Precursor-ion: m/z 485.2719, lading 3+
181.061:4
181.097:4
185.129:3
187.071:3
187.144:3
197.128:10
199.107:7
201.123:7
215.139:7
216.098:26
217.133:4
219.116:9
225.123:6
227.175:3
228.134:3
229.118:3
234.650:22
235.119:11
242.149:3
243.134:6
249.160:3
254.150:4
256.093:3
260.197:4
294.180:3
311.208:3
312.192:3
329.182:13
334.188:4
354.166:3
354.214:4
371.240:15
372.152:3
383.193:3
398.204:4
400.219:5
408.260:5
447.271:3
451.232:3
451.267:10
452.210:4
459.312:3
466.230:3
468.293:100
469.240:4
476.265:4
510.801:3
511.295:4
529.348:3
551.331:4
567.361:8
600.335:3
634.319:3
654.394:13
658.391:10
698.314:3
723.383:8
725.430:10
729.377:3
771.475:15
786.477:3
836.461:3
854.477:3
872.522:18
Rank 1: SQIASLEASVPPVR, secure
Mods: none
Calculated mass: 1452.7936 Da
Matched intensity: 61%
Backbone bonds with an ion: 9 of 13
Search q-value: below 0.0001
From protein: ABC-type export system, outer membrane channel protein (CT0554, Q8KEX8)
Location: 248-261
Organism: Chlorobaculum tepidum
Observed mass: 1452.794 Da
Peak labels:
ion	m/z
IA internal	185.129
VP internal	197.128
SL internal	201.123
LE-CO internal	215.139
b2	216.098
LE-H2O internal	225.123
y4^2	234.650
QI internal	242.149
LE internal	243.134
VPP internal	294.180
b3	329.182
y3-NH3	354.214
y3	371.240
b4-NH3	383.193
b4	400.219
y4-NH3	451.267
y4	468.293
b5-H2O	469.240
y5	567.361
b6	600.335
y6	654.394
y7	725.430
b7	729.377
y8-H2O	836.461
y8	854.477

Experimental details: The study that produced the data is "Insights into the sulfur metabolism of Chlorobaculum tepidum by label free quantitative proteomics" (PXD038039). Organism of origin: Chlorobaculum tepidum TLS. Sample conditions: material: whole cell lysate; time: 40 hours post incubation. The proteins had been digested by trypsin. Fragmented by HCD.